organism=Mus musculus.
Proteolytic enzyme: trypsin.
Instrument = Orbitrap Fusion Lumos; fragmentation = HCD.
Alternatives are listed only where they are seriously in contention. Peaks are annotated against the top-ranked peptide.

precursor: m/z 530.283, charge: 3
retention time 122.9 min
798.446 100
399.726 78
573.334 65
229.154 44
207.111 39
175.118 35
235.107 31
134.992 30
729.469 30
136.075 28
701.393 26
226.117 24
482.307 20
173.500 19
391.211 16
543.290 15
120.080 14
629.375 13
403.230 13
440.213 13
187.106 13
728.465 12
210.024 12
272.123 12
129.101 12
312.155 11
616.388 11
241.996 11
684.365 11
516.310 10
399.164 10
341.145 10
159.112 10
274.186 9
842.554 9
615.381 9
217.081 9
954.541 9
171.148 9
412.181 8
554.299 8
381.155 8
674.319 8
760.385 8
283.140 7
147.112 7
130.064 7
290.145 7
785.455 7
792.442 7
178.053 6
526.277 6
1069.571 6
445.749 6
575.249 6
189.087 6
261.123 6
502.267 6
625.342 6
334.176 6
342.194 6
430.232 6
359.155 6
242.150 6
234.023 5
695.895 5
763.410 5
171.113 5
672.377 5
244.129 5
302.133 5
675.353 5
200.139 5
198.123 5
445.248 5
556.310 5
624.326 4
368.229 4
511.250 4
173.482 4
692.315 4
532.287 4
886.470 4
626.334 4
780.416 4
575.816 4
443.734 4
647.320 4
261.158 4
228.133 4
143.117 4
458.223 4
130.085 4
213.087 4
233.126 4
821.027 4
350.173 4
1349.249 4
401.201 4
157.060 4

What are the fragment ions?
* 136.075 = imm(Y)
* 143.117 = internal-GI-CO
* 159.112 = internal-VS-CO
* 171.113 = internal-GI
* 175.118 = y1
* 187.106 = internal-VS
* 198.123 = internal-PQ-CO
* 207.111 = a2
* 226.117 = internal-PQ
* 235.107 = b2
* 272.123 = internal-VDG
* 283.140 = internal-PQG
* 290.145 = y2
* 302.133 = internal-SVD
* 334.176 = b3
* 342.194 = y6-H2O 2+
* 350.173 = internal-YVS
* 359.155 = internal-SVDG
* 391.211 = y7-NH3 2+
* 399.726 = y7 2+
* 401.201 = internal-VSVD
* 403.230 = y3
* 502.267 = b5-H2O
* 516.310 = y4
* 526.277 = y10-H2O 2+
* 556.310 = y5-NH3
* 573.334 = y5
* 575.816 = y11-H2O 2+
* 674.319 = b7-H2O
* 684.365 = y6-NH3
* 692.315 = b7
* 701.393 = y6
* 798.446 = y7
* 954.541 = y9
* 1069.571 = y10

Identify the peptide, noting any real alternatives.
AYVSVDGVPQGILDR (prob. 99%)

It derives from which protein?
Beta-galactosidase (Glb1, P23780), residues 445 to 459; it is shared, with other genes numbering 2.

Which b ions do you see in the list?
b2, b3 and b7.